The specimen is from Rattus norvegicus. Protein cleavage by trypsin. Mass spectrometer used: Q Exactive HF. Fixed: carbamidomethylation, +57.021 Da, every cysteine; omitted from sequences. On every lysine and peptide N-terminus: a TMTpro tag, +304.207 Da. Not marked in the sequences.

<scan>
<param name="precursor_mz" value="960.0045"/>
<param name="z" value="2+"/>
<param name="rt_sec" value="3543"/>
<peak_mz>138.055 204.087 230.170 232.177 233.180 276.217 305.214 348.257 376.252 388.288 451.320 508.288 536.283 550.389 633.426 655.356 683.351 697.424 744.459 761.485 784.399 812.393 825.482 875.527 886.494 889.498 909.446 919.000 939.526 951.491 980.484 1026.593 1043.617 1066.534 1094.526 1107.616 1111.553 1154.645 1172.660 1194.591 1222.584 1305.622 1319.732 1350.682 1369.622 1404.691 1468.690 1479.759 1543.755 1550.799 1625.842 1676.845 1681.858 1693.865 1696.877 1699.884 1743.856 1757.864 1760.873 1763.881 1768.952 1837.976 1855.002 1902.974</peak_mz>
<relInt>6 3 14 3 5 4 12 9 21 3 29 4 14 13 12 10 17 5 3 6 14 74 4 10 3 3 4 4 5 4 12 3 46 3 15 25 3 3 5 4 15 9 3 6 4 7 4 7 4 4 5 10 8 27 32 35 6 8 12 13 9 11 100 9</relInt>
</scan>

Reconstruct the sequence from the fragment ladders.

Given a precursor m/z of 960.0045 and a charge of 2+, the neutral mass equals 1917.994 Da.

The y series goes from the C-terminus, and its starting value is water plus a proton (19.018):
y1 451.320: +432.302 = K(+304.21)
y2 550.389: +99.069 = V
y3 697.424: +147.035 = M(+15.99)
y4 825.482: +128.058 = Q
y5 939.526: +114.044 = N
y7 1107.616: +168.090 = possibly A + P (order not shown)
y? 1543.755: +436.139 = a stretch that the mass alone does not identify
From: last y ion; to: whole peptide (MH+); difference: 375.25 = A with the terminal +304.21

b ions in order from the N-terminus, measured from a proton (1.007):
b1 376.252: +375.245 = A with the terminal +304.21
b2 536.283: +160.031 = C(+57.02)
b3 683.351: +147.068 = F
b4 812.393: +129.042 = E
b5 909.446: +97.053 = P
b6 980.484: +71.038 = A
b7 1094.526: +114.042 = N
b8 1222.584: +128.058 = Q
b9 1369.622: +147.038 = M(+15.99)
b10 1468.690: +99.068 = V
The last b ion falls 432.30 short of MH+ minus water, which corresponds to K(+304.21)

ACFEPANQM[Oxidation]VK is the matched peptide, and its calculated mass is 1917.994 Da.

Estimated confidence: confident, 99%
Peak assignments: whole tag 305.214; a(1) 348.257; b(1) 376.252; y(1) 451.320; a(2) 508.288; b(2) 536.283; y(2) 550.389; y(3)-CH4SO 633.426; a(3) 655.356; b(3) 683.351; y(3) 697.424; y(4)-CH4SO 761.485; a(4) 784.399; b(4) 812.393; y(4) 825.482; y(5)-CH4SO 875.527; b(5) 909.446; y(5) 939.526; p-NH3^2+ 951.491; b(6) 980.484; y(7)-CH4SO 1043.617; a(7) 1066.534; b(7) 1094.526; y(7) 1107.616; y(8)-CH4SO 1172.660; a(8) 1194.591; b(8) 1222.584; b(9)-CH4SO 1305.622; y(9)-CH4SO 1319.732; b(9) 1369.622; b(10)-CH4SO 1404.691; b(10) 1468.690; y(10)-CH4SO 1479.759; y(10) 1543.755